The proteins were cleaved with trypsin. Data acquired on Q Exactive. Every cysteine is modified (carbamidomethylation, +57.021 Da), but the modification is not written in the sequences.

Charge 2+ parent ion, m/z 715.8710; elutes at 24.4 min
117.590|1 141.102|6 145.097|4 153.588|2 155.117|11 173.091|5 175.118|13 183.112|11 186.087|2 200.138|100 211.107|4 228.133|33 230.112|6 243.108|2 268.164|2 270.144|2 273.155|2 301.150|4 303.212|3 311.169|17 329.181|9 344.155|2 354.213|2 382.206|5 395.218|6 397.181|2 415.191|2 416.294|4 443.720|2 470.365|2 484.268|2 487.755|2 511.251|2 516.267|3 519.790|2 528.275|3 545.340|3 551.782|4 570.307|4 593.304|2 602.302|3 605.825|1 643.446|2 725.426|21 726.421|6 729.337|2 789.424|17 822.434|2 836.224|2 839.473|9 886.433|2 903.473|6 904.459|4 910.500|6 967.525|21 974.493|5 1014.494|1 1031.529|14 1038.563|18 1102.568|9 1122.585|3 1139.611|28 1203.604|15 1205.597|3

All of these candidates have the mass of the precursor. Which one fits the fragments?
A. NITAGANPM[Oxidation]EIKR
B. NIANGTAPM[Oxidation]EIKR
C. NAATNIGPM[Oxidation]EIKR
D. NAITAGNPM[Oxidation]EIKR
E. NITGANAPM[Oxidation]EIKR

Answer: A
Number of matched b and y ions: 18 for A, 9 for B, 7 for C, 11 for D and 14 for E.

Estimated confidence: 0.99
Ions assigned: y_1 at 175.118, y_2 at 303.212, y_3 at 416.294, y_4 at 545.340, y_6 at 789.424, y_6^2+ at 395.218, y_7 at 903.473, y_8 at 974.493, y_8^2+ at 487.755, y_9 at 1031.529, y_9^2+ at 516.267, y_10 at 1102.568, y_10^2+ at 551.782, y_11 at 1203.604, y_11^2+ at 602.302, b_2 at 228.133, b_3 at 329.181, b_6 at 528.275, y_6-CH4SO at 725.426, y_7-CH4SO at 839.473, y_7-NH3 at 886.433, y_7-NH3^2+ at 443.720, y_8-CH4SO at 910.500, y_9-CH4SO at 967.525, y_9-NH3 at 1014.494, y_9-CH4SO^2+ at 484.268, y_10-CH4SO at 1038.563, y_11-CH4SO at 1139.611, y_11-CH4SO^2+ at 570.307, y_11-H2O^2+ at 593.304, b_2-NH3 at 211.107, b_3-H2O at 311.169, b_4-H2O at 382.206, b_6-NH3 at 511.251, a_2 at 200.138, internal-TA-CO at 145.097, internal-TA at 173.091, internal-AN at 186.087, internal-TAG at 230.112, internal-GAN at 243.108, internal-TAGA at 301.150